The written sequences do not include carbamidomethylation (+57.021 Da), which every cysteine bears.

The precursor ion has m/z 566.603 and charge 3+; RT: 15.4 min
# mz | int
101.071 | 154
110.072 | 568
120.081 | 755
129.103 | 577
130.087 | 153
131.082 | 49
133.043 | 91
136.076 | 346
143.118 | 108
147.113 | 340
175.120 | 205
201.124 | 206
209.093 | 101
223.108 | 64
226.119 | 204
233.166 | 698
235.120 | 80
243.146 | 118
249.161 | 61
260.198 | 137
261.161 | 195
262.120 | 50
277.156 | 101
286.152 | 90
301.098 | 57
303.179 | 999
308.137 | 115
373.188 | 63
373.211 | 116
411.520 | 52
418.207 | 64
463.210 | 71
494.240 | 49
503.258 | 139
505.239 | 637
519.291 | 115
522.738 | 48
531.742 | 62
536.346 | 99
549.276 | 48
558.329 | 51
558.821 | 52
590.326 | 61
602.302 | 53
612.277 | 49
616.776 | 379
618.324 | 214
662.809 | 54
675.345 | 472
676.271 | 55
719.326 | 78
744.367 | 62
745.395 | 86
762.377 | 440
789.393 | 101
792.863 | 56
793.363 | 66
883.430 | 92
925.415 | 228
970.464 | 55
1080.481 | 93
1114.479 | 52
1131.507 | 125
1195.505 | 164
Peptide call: LFNKN[+0.9840]GNM[+15.9949]SGISDQR
Estimated confidence: highly likely
Not ruled out: LFNKNGN[+0.9840]M[+15.9949]SGISDQR (less likely)
Modifications: deamidation on N5 and oxidation on M8
Chemical formula: C69H112N22O26S
Calculated mass: 1696.7839 Da
Explained intensity: 54%
From protein: Heparin cofactor 2 (Serpind1, P49182)
Residues: 396-410
Organism: Mus musculus
Residues the ladder does not order: N3-K4, S9-G10
Fragment annotation (first sequence): [(175.120, "y(1)"), (303.179, "y(2)"), (418.207, "y(3)"), (505.239, "y(4)"), (762.377, "y(7)"), (1195.505, "y(11)"), (719.326, "y(13)^2"), (792.863, "y(14)^2"), (261.161, "b(2)"), (618.324, "b(5)"), (675.345, "b(6)"), (789.393, "b(7)"), (1080.481, "b(10)"), (286.152, "y(2)-NH3"), (744.367, "y(7)-H2O"), (1131.507, "y(11)-CH4SO"), (531.742, "b(10)-H2O^2"), (233.166, "a(2)"), (201.124, "int IS"), (243.146, "int NK"), (262.120, "int FN"), (101.071, "imm(Q)"), (120.081, "imm(F)"), (793.363, "y(14)^2+i")]

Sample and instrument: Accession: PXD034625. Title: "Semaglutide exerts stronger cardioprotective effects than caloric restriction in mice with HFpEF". Taxon: Mus musculus. Experimental condition: material: blood plasma. The enzyme used for digestion was trypsin. Ion dissociation was performed by HCD.